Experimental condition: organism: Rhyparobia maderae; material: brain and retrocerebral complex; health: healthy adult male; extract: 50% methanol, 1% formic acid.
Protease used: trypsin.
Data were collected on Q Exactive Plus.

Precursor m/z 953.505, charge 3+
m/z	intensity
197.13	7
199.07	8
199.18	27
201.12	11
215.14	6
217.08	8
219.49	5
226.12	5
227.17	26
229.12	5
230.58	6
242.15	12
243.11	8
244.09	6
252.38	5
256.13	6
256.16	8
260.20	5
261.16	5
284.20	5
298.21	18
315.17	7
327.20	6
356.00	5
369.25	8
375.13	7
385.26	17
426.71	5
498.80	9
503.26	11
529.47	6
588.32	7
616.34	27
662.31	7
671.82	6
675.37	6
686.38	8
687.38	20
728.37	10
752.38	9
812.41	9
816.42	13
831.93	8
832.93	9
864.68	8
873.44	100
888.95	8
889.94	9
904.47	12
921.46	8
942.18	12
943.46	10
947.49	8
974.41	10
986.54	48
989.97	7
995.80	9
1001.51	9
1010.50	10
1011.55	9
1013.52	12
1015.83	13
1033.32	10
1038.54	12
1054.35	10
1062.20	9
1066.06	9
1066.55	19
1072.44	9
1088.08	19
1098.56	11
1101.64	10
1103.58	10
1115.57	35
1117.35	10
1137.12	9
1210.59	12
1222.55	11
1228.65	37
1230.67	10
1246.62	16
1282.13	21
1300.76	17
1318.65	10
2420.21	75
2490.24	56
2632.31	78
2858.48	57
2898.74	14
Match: unassigned
Measured neutral mass: 2857.493 Da